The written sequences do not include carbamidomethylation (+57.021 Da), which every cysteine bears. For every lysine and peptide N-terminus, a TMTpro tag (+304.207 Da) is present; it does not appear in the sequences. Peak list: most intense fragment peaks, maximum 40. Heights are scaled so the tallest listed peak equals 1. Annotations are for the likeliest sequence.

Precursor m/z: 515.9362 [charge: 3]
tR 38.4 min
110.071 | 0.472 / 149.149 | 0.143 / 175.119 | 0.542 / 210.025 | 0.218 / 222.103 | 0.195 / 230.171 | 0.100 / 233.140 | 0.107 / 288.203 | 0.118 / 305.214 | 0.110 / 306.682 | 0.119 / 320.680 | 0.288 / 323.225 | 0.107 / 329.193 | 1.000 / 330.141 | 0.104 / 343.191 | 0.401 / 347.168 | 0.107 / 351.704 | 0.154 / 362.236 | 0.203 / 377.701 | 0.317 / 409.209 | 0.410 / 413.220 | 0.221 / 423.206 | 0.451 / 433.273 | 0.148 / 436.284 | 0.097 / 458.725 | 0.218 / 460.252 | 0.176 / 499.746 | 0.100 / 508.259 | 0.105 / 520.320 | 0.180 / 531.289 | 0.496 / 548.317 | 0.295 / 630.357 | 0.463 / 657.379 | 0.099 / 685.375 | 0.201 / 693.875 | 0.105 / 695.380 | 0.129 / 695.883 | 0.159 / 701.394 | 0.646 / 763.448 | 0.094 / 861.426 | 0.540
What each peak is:
- y1, 175.12
- y3, 347.17
- y4, 460.25
- y5, 531.29
- y6, 630.36
- y7, 701.39
- y8, 861.43
- y9++, 499.75
- b1, 362.24
- b2, 548.32
- b3, 685.38
- b3++, 343.19
- b4++, 423.21
- b5++, 458.73
- b6++, 508.26
- y3-NH3, 330.14
- a2, 520.32
- a3, 657.38
- Imm-H, 110.07
- intact tag, 305.21
Peptide call: GWHCAVALGDR (secure, 99%)
Theoretical neutral mass: 1544.7843 Da | Error: +1.6 ppm | Share of listed intensity explained: 58% | Protein: Kelch-like protein 31 (Klhl31, Q8BWA5) | Residues: 504-514

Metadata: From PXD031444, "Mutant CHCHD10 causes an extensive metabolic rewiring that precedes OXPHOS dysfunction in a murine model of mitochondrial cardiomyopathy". This one is from Mus musculus. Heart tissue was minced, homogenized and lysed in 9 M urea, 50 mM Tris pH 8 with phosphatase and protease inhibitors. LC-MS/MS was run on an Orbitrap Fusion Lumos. Sample conditions: material: heart. Proteolysis: trypsin. Peptides were fragmented with HCD and the spectra were recorded on Orbitrap Fusion Lumos.